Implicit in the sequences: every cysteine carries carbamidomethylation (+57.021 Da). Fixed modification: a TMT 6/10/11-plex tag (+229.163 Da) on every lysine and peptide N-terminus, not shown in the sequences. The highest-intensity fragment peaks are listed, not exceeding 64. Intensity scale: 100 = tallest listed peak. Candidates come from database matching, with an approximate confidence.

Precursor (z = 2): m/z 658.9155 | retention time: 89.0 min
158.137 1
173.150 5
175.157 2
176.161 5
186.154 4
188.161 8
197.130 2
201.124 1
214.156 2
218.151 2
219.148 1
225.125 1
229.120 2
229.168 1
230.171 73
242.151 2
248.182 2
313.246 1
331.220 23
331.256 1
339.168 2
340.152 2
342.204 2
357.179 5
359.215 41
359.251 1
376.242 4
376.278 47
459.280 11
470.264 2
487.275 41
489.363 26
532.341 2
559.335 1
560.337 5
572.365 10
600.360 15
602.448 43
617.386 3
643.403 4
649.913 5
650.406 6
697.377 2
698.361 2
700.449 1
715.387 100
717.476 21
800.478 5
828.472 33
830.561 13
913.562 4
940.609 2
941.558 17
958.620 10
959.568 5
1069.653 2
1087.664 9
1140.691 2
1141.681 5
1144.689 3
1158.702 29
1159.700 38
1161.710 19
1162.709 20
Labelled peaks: 376.28 (y1), 489.36 (y2), 602.45 (y3), 717.48 (y4), 830.56 (y5), 958.62 (y6), 359.22 (b1), 487.28 (b2), 600.36 (b3), 715.39 (b4), 828.47 (b5), 941.56 (b6), 359.25 (y1-NH3), 700.45 (y4-NH3), 940.61 (y6-H2O), 697.38 (b4-H2O), 698.36 (b4-NH3), 331.22 (a1), 459.28 (a2), 572.37 (a3), 800.48 (a5), 913.56 (a6), 649.91 (precursor-H2O++), 650.41 (precursor-NH3++), 201.12 (internal LD-CO), 214.16 (internal QL-CO), 229.12 (internal LD), 242.15 (internal QL), 342.20 (internal LDL), 357.18 (internal QLD), 470.26 (internal QLDL), 230.17 (tag ion)
Proposed sequence: EQLDLLK [confident]
Modifications: only the fixed ones | Monoisotopic mass: 1315.8117 Da | Precursor error: +3.6 ppm | Bonds covered: 6 of 6 | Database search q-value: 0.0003 | Species: Desulfitobacterium hafniense

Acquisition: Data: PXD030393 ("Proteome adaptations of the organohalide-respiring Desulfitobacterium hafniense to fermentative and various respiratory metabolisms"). The analysed material came from Desulfitobacterium hafniense DCB-2. Experimental condition: strain: DCB-2; material: cells; extract: OFF-Gel peptide fraction; fraction: 01. Peptides were generated by digestion with trypsin. Instrument: Orbitrap Fusion Lumos; fragmentation: HCD.